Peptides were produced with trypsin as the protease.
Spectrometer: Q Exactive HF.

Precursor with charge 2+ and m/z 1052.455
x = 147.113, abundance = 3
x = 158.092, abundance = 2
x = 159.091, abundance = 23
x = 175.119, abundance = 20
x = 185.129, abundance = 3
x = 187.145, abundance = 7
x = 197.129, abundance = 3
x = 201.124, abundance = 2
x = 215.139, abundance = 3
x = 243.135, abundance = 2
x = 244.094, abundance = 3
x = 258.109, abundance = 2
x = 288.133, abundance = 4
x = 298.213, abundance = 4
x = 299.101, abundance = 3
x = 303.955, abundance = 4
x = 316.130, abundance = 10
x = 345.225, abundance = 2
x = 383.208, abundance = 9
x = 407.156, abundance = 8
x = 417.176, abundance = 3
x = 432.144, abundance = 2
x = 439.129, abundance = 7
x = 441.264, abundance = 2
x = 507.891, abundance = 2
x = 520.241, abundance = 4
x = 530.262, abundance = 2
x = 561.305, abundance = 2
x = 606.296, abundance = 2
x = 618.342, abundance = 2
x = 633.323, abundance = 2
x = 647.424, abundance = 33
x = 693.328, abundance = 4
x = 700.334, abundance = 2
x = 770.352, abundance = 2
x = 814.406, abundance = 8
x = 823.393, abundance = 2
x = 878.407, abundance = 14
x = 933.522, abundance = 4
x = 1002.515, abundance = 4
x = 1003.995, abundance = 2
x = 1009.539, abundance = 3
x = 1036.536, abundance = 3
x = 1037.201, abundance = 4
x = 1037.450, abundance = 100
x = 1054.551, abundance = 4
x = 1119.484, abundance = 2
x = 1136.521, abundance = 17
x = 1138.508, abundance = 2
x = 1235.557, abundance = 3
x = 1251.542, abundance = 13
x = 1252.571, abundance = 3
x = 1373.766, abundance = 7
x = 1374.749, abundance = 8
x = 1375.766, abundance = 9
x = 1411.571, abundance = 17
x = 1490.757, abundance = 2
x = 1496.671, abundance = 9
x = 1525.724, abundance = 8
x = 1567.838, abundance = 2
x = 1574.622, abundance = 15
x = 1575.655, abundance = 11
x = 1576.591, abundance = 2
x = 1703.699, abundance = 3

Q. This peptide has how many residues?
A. Residue count: 17.

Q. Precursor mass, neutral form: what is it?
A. Take the m/z, subtract 1.00728, multiply what remains by 2, and you get 2102.895 Da.

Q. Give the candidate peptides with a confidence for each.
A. LTWEYC[Carbamidomethyl]DVPSC[Carbamidomethyl]STC[Carbamidomethyl]GLR
Confidence: 99%

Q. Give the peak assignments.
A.
y1: 175.119
y3: 345.225
y5: 606.296
y9: 1037.450
y10: 1136.521
y13: 1574.622
y14: 1703.699
b2: 215.139
b4: 530.262
b5: 693.328
b10: 1251.542
b11: 1411.571
y1-NH3: 158.092
y10-NH3: 1119.484
b2-H2O: 197.129
b3-H2O: 383.208
a2: 187.145
internal TW: 288.133
internal WE: 316.130
internal TWE: 417.176
internal YC[Carbamidomethyl]D: 439.129
imm(W): 159.091

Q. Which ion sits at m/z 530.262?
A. The peak at m/z 530.262 belongs to b4, i.e. the first 4 residues (LTWE), charge 1+.

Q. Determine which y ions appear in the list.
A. y1, y3, y5, y9, y10, y13 and y14.

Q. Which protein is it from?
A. Tissue-type plasminogen activator (PLAT, P00750), residues 286 to 302.